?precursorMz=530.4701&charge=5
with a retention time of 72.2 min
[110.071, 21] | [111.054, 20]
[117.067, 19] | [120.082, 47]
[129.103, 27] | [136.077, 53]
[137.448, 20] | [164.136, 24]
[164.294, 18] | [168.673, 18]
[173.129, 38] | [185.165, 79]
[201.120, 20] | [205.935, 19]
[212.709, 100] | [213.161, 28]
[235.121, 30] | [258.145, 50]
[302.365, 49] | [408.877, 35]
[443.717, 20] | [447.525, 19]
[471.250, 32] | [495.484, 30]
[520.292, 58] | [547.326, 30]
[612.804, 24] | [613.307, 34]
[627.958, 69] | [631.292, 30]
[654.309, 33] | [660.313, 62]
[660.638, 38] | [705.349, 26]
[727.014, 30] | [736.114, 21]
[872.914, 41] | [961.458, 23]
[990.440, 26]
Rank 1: SGLVLSLPHGYDGQGPEHSSGRLER
Posterior probability: 0.90
Mass error: +1.4 ppm | Bond coverage: 8 of 24 | Protein: 2-oxoglutarate dehydrogenase, mitochondrial (KGD1, P20967) | Protein positions: 767-791 | Order taken from the database: S1-L3, V4-L5, S6-L7, G10-D12, G13-Q14, G15-E17, H18-R25
Matched peaks:
- 471.250: y8^2
- 612.804: y11^2
- 408.877: y11^3
- 705.349: y13^2
- 872.914: y16^2
- 627.958: y17^3
- 660.313: y18^3
- 727.014: y20^3
- 258.145: b3
- 117.067: a2
- 110.071: imm H
- 136.077: imm Y
- 613.307: y11^2 isotope

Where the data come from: Sample origin: Saccharomyces cerevisiae. Cleaved with trypsin. MS/MS acquired on Orbitrap Exploris 480.